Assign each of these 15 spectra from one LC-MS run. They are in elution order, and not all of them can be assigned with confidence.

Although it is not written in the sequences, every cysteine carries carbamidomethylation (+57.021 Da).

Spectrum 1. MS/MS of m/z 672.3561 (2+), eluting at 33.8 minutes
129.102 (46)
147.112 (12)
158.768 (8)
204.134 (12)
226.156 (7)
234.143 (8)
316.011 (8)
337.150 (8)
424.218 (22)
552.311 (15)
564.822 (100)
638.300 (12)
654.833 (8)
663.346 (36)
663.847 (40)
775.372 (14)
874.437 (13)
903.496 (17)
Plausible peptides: no peptide assigned

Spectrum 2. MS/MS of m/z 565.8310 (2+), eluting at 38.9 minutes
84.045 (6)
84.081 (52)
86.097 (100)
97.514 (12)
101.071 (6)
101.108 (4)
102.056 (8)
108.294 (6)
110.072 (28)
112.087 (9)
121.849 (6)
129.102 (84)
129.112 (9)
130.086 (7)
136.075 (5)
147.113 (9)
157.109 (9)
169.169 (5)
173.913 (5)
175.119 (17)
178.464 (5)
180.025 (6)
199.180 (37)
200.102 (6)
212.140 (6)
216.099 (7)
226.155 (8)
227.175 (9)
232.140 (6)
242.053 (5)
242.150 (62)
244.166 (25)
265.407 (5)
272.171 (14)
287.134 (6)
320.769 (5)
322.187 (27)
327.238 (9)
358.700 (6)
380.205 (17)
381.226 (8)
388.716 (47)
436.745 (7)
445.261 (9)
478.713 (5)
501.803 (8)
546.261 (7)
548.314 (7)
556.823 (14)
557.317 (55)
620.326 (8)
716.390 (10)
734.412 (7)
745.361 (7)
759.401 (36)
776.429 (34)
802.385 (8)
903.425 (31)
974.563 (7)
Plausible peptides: no reliable match

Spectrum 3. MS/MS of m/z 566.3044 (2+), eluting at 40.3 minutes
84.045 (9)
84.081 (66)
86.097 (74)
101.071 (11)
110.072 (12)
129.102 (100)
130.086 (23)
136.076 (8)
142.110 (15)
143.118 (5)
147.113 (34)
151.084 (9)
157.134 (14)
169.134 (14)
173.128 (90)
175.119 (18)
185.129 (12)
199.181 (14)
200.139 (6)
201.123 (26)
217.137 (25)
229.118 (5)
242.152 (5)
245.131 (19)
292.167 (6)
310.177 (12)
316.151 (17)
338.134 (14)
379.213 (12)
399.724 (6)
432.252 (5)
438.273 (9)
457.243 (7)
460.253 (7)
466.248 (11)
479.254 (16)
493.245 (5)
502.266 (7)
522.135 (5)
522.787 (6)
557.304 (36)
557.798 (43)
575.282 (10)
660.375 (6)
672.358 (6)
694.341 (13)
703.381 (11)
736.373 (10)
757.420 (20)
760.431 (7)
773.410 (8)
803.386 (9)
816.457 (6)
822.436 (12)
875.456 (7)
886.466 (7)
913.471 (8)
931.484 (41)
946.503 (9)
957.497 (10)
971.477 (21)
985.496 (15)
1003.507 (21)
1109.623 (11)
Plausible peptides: unidentified

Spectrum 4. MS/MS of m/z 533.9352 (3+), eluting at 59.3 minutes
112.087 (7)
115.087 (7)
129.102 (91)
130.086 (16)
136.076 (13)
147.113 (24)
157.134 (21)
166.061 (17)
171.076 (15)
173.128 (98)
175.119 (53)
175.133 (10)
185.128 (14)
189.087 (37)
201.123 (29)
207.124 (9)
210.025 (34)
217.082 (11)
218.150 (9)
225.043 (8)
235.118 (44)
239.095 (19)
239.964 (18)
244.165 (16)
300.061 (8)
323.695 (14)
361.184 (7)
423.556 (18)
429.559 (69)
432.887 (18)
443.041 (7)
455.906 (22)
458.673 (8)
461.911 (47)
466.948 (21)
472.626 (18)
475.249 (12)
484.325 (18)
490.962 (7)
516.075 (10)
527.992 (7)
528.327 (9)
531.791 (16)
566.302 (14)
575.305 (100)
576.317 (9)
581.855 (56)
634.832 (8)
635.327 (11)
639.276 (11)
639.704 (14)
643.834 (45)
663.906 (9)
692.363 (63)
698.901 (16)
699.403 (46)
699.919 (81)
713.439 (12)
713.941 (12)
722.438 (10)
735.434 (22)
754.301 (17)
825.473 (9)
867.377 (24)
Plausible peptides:
#1 SEPHSLSSEALMRR (firm, 99%)
Modified residues: none
Monoisotopic mass: 1598.7835 Da
Matched intensity: 33%
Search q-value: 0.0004
Peak annotations:
112.087  immonium R-NH3
175.119  y1
189.087  a2
217.082  b2
323.695  y5++
429.559  y11+++
461.911  y12+++
475.249  y8++
531.791  y9++
566.302  y10-H2O++
575.305  y10++
634.832  y11-H2O++
635.327  y11-NH3++
643.834  y11++
692.363  y12++

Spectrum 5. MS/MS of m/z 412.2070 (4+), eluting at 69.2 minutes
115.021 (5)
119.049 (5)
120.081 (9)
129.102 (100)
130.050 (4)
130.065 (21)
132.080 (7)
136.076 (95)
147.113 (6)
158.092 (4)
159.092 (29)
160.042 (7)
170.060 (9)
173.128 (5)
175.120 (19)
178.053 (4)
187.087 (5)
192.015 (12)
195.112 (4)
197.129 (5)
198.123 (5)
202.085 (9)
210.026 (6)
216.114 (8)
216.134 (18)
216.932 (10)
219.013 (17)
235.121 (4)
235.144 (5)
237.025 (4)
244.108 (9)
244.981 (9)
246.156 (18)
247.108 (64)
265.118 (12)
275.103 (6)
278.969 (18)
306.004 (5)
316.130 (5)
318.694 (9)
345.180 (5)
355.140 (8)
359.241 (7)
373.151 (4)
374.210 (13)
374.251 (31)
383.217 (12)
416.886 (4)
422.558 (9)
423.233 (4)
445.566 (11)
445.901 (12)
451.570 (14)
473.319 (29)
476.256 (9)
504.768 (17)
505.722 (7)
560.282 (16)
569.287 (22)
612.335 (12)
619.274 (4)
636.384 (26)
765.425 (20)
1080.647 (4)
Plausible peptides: none found

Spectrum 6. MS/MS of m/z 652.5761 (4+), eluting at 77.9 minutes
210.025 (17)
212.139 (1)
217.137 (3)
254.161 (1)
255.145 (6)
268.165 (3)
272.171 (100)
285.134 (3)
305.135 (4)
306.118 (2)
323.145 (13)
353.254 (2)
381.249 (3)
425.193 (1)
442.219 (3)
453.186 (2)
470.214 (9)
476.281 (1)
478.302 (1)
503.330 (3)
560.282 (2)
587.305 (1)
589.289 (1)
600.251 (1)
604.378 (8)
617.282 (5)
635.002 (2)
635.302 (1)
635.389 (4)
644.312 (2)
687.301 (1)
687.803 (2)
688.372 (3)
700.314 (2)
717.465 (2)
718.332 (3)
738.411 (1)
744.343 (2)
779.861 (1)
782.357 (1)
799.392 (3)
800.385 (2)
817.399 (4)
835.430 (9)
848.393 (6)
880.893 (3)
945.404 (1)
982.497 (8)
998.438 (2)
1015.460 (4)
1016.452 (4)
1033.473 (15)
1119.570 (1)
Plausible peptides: unassigned
Several fragments fit a peptide of similar m/z: ANHFFTVTDPR (2+), giving y2 272.171, b3 323.145, b4 470.214, b5 617.282, b6 718.332, b7 817.399, y7 835.430, y8 982.497, b9 1033.473

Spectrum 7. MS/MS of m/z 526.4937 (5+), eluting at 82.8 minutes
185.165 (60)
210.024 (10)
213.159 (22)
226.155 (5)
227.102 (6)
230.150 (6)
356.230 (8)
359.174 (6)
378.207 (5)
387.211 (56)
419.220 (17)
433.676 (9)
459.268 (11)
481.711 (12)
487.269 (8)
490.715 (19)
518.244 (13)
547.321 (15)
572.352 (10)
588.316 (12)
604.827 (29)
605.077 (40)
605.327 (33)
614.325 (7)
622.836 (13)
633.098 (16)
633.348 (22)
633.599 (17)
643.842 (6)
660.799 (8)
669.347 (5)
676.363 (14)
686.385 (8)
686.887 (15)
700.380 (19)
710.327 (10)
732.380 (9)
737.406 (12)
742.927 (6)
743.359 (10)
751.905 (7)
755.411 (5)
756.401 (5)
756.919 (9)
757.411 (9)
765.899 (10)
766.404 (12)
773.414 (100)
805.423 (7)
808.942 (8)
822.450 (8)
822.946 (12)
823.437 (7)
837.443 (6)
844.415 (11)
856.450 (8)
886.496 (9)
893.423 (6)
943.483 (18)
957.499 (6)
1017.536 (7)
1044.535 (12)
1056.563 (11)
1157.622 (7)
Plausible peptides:
#1 VLVERSAAETVTKGGIMLPEKSQGK (good, 90%)
Modified residues: none
Monoisotopic mass: 2627.4316 Da
Matched intensity: 43%
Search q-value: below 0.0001
Peak annotations:
185.165  a2
213.159  b2
227.102  internal PE
230.150  internal TK
356.230  internal KGGI
359.174  internal GGIM
378.207  y7-H2O++
387.211  y7++
419.220  y4
547.321  y5
614.325  y12-NH3++
622.836  y12++
676.363  y6
686.887  y13++
737.406  y14++
755.411  y7-H2O
773.414  y7
886.496  y8
1017.536  y9
1056.563  b10

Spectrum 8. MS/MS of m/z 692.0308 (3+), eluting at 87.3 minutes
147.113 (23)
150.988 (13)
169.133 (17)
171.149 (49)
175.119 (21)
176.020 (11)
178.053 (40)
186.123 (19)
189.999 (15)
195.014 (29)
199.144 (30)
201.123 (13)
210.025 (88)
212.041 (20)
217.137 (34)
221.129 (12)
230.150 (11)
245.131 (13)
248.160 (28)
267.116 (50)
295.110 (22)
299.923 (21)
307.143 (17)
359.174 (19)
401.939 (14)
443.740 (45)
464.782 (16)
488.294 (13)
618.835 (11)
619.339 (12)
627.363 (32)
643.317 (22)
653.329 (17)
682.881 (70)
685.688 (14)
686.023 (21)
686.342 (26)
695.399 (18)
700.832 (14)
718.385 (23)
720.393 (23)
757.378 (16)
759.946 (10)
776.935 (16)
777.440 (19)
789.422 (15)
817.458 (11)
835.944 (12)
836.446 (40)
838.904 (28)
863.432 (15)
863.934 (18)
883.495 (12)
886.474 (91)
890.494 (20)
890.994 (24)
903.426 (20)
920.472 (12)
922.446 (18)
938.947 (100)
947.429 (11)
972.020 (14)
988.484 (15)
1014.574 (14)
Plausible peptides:
#1 MYFDKYVLKPATEGKQR (firm, 99%)
Modified residues: none
Monoisotopic mass: 2073.0717 Da
Matched intensity: 26%
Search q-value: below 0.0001
Peak annotations:
175.119  y1
267.116  a2
295.110  b2
443.740  y8++
488.294  y4
686.023  precursor-H2O+++
695.399  y12++
718.385  y6
789.422  y7
886.474  y8
890.494  y15++
890.994  y15++ iso1
947.429  b7
972.020  y16++
1014.574  y9

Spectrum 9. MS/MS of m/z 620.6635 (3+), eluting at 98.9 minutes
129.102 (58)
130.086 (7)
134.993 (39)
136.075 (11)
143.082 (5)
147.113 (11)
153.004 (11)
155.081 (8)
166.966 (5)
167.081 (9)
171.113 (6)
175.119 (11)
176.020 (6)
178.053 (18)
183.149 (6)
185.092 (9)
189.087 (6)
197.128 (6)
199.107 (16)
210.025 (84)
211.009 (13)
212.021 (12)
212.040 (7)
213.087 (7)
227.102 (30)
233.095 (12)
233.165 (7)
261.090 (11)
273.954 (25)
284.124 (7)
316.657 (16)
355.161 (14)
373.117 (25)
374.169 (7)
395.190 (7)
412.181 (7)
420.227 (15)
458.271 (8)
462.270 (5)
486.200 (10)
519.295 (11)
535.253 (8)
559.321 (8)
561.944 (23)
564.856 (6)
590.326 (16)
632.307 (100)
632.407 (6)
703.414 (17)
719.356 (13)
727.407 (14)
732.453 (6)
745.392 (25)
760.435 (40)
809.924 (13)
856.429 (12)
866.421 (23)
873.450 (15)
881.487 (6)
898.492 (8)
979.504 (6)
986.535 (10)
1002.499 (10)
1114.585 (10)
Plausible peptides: no reliable match
Several fragments fit a peptide of similar m/z: AAVKGYLGPEQLPDCLK (3+), giving b2 143.082, y1 147.113, y3 420.227, y4 535.253, b6 590.326, y5 632.307, b7 703.414, y6 745.392, b8 760.435, y7 873.450, b10 986.535, y8 1002.499, b11 1114.585

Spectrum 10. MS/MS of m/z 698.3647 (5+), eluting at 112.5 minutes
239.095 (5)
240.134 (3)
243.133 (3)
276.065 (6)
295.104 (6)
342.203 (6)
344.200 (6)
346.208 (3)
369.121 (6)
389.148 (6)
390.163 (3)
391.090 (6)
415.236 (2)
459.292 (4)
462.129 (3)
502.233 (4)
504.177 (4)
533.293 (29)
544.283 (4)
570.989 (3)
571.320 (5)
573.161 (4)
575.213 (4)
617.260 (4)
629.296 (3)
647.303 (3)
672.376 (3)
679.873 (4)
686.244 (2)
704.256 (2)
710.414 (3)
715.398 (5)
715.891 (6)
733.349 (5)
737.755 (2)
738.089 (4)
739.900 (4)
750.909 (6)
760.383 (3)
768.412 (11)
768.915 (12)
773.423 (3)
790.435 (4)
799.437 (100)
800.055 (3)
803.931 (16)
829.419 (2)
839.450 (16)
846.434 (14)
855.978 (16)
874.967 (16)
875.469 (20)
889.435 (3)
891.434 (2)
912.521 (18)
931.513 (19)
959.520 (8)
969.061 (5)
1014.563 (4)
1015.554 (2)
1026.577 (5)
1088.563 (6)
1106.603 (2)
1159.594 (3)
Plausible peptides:
#1 AKVYEGSILEADCDILIPAASEKQLTKSNAPR (good, 90%)
Modified residues: only the fixed ones
Monoisotopic mass: 3486.8028 Da
Matched intensity: 52%
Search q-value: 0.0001
Peak annotations:
240.134  internal PAA
243.133  internal LE
276.065  internal DC
342.203  internal DIL
389.148  internal CDI
391.090  internal DCD
462.129  internal ADCD
502.233  internal CDIL
504.177  internal DCDI
533.293  y15+++
544.283  y5
570.989  y16+++
571.320  y16+++ iso1
672.376  y6
679.873  y12++
715.398  y13++
750.909  y14++
773.423  y7
790.435  y15-H2O++
799.437  y15++
855.978  y16++
889.435  b16++
912.521  y17++
969.061  y18++
1014.563  y9
1026.577  y19++
Likely co-fragmented peptide: MVLAAAGGVEHQQLLDLAQK (3+), giving b3 344.200, y3 346.208, b4 415.236, y4 459.292

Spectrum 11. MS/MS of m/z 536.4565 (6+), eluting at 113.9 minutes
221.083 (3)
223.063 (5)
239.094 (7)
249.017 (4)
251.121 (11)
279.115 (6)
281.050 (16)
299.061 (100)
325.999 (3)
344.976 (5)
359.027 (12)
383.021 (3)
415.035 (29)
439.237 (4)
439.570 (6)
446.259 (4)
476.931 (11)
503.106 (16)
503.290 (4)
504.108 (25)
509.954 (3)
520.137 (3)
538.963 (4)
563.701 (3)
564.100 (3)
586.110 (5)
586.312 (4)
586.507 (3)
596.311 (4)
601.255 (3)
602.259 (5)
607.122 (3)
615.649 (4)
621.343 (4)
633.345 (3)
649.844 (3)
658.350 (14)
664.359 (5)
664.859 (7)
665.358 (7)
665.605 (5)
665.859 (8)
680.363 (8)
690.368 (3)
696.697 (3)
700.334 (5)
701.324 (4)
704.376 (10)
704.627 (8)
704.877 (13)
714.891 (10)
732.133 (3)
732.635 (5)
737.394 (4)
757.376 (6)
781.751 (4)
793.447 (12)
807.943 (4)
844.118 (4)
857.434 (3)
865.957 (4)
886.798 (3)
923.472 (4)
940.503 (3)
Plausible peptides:
#1 ALSQGVESVKKEIDDSVLGQTGPYRRPQR (good, 90%)
Modified residues: none
Monoisotopic mass: 3212.6902 Da
Matched intensity: 14%
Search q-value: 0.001
Peak annotations:
439.237  y11+++
439.570  y11+++ iso1
476.931  y12+++
509.954  y13+++
538.963  y14+++
615.649  y16+++
649.844  y11-NH3++
658.350  y11++
714.891  y12++
781.751  y20+++
807.943  y14++
886.798  b25+++

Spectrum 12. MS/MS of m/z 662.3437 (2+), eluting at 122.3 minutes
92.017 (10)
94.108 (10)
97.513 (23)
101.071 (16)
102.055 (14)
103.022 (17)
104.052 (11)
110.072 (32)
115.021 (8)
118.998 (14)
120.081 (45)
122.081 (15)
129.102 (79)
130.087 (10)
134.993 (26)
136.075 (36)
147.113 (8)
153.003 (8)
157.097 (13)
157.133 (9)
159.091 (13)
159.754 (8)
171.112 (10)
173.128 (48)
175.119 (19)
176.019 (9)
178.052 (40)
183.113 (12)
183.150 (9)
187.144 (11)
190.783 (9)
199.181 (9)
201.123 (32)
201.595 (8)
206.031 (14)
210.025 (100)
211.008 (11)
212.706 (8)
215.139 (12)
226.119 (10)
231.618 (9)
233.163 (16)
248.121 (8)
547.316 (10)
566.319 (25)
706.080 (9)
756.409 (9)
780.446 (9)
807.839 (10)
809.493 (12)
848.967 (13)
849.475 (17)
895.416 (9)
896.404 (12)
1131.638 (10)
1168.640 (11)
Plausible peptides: no reliable match

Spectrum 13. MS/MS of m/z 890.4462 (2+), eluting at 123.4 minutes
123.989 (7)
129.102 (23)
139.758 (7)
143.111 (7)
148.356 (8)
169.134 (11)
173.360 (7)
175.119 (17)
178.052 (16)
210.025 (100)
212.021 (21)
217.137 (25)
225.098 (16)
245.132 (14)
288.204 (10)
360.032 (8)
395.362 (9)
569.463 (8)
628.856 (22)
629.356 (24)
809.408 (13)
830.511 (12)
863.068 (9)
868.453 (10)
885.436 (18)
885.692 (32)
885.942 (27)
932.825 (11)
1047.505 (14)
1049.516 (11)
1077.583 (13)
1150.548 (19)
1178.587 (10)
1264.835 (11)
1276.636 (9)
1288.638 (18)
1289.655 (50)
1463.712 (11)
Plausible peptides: unassigned

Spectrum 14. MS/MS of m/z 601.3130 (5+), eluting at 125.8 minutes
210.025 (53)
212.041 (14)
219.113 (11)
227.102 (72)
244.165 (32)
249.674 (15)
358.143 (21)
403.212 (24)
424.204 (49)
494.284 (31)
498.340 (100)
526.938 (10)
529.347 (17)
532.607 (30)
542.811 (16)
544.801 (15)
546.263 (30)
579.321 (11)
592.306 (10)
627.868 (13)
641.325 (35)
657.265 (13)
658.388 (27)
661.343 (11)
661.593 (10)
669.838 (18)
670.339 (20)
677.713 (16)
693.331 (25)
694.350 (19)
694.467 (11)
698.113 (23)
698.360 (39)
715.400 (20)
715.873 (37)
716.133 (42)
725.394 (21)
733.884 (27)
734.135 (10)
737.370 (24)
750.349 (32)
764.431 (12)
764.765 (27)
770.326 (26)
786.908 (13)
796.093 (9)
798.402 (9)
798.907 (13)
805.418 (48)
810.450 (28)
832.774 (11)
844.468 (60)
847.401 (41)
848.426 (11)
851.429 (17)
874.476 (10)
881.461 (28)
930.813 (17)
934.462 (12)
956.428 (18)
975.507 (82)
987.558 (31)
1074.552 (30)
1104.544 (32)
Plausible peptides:
#1 AAAFEQLQKWKEVAQDCTKAVELNPK (tentative, 60%)
Peak annotations:
244.165  y2
693.331  y12-NH3++
715.873  b12++
737.370  y13++
786.908  y14++
851.429  y15++
881.461  y22+++

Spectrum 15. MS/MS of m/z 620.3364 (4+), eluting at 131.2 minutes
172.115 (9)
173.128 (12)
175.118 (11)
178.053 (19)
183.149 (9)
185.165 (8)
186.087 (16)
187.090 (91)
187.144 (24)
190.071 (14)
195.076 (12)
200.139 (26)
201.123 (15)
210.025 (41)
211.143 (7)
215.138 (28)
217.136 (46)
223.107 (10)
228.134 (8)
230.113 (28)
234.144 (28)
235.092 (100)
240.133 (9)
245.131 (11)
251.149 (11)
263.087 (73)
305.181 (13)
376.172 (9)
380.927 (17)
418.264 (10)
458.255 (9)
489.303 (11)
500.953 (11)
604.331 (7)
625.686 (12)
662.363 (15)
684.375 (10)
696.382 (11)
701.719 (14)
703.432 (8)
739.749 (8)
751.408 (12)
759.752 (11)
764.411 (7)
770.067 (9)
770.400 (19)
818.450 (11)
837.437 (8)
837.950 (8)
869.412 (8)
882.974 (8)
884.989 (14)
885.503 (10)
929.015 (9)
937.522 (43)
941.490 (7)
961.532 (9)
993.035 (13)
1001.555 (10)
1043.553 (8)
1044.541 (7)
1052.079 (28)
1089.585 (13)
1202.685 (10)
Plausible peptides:
#1 MMITQGNMQLKELEKTLALAKS (good, 90%)
Modified residues: none
Monoisotopic mass: 2477.3056 Da
Matched intensity: 36%
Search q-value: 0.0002
Peak annotations:
201.123  y4-NH3++
234.144  y2
235.092  a2
263.087  b2
305.181  y3
376.172  b3
418.264  y4
489.303  y5
701.719  y19+++
703.432  y7
929.015  y17-NH3++
937.522  y17++
993.035  y18-NH3++
1001.555  y18++
1043.553  y19-NH3++
1052.079  y19++
1202.685  y11

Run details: The study covers Homo sapiens and Mus musculus. Protease used: trypsin. Recorded on Q Exactive.